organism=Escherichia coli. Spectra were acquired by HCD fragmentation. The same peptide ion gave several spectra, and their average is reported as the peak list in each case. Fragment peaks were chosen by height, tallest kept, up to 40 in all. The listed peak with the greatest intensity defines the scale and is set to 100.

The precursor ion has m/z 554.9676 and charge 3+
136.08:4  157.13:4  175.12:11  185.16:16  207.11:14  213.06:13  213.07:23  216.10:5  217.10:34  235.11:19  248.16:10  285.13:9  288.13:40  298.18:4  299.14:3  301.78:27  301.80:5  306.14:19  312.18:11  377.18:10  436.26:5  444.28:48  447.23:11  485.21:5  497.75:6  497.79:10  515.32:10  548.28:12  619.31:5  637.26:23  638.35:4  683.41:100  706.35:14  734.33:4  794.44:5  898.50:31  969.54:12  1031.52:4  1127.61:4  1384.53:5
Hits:
- M[+15.9949]LKFSAASQPAAPVTK (fairly confident)
Mods: oxidation on M1 | Protein: Negative modulator of initiation of replication (seqA, P0AFY8) | Residues: 32-47 | Residues the ladder does not order: M1-F4, S5-A6, S8-Q9, P10-A11, P13-V14, T15-K16
Marked peaks:
136.08:4[none]  157.13:4[none]  175.12:11[none]  185.16:16[none]  207.11:14[none]  213.06:13[none]  213.07:23[none]  216.10:5[none]  217.10:34[none]  235.11:19[none]  248.16:10[y2]  285.13:9[none]  288.13:40[int. FSA-H2O]  298.18:4[int. PVT]  299.14:3[none]  301.78:27[none]  301.80:5[none]  306.14:19[int. FSA]  312.18:11[none]  377.18:10[int. FSAA]  436.26:5[int. PAAPV]  444.28:48[y4]  447.23:11[none]  485.21:5[none]  497.75:6[none]  497.79:10[none]  515.32:10[y5]  548.28:12[none]  619.31:5[none]  637.26:23[none]  638.35:4[none]  683.41:100[y7]  706.35:14[none]  734.33:4[none]  794.44:5[y8-NH3]  898.50:31[y9]  969.54:12[y10]  1031.52:4[none]  1127.61:4[y12]  1384.53:5[none]